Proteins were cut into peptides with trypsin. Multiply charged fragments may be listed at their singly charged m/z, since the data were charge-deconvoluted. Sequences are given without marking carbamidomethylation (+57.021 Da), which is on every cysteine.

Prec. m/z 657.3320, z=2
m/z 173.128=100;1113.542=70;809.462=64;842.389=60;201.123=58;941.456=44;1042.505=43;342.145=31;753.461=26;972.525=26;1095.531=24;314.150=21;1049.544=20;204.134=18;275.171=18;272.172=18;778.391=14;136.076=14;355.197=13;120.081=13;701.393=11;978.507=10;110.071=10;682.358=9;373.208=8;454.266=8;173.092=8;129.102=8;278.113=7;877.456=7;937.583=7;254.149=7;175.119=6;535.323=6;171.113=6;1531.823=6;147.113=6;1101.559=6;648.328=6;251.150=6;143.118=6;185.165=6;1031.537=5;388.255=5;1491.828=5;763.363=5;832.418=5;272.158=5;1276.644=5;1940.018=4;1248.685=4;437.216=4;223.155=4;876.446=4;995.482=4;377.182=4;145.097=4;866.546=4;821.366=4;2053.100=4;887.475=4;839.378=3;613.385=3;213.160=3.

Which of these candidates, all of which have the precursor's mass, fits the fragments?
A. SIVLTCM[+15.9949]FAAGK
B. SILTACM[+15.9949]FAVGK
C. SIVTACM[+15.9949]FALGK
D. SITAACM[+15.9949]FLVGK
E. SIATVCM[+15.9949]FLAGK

Selected: E, SIATVCM[+15.9949]FLAGK. b and y ions with a match: 5 for A, 4 for B, 8 for C, 6 for D and 13 for E.

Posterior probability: 99%
Peak assignments: 147.113 y1, 204.134 y2, 275.171 y3, 388.255 y4, 535.323 y5, 682.358 y6, 842.389 y7, 941.456 y8, 1042.505 y9, 1113.542 y10, 201.123 b2, 272.158 b3, 373.208 b4, 129.102 y1-H2O, 778.391 y7-CH4SO, 877.456 y8-CH4SO, 978.507 y9-CH4SO, 1049.544 y10-CH4SO, 1095.531 y10-H2O, 254.149 b3-H2O, 355.197 b4-H2O, 454.266 b5-H2O, 173.128 a2, 648.328 precursor-H2O++, 145.097 int(AT-CO), 173.092 int(AT), 120.081 F immonium